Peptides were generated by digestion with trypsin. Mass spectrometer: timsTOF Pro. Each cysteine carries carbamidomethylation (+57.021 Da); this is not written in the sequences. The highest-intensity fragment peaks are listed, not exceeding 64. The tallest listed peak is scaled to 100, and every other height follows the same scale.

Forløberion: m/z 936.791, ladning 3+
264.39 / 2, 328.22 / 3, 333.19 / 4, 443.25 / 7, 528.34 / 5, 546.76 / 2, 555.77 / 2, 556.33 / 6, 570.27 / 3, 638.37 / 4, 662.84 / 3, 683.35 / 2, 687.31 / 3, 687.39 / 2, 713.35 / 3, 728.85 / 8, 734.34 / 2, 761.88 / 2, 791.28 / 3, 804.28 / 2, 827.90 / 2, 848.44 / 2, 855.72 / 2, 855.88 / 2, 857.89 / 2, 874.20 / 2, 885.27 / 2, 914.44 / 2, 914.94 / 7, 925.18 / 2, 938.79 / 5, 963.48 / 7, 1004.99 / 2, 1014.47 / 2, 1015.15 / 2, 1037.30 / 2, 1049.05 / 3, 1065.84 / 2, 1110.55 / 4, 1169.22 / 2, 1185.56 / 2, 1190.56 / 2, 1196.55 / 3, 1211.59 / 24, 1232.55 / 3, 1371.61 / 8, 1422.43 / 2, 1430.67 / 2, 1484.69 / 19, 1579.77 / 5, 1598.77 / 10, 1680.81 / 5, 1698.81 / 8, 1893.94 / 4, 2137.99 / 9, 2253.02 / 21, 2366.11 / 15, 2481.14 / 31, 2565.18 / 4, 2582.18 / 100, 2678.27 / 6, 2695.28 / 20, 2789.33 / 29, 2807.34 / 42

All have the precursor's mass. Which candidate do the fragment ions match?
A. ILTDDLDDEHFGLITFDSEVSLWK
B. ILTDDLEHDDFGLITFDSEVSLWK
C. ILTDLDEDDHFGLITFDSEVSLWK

Answer: C (ILTDLDEDDHFGLITFDSEVSLWK). Ion types: b and y; matched: 17 for A, 18 for B and 21 for C.

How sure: high
What each peak is: 328.22 (b3), 333.19 (y2), 443.25 (b4), 528.34 (a5), 555.77 (y9^2+), 556.33 (b5), 662.84 (y11^2+), 848.44 (y7), 914.44 (b16-18^2+), 963.48 (y8), 1004.99 (y17^2+), 1110.55 (y9), 1211.59 (y10), 1232.55 (y21-17^2+), 1371.61 (b12), 1484.69 (b13), 1579.77 (b14-18), 1680.81 (b15-18), 1698.81 (b15), 1893.94 (y16), 2137.99 (y18), 2253.02 (y19), 2366.11 (y20), 2481.14 (y21), 2565.18 (y22-17), 2582.18 (y22), 2678.27 (y23-17), 2695.28 (y23)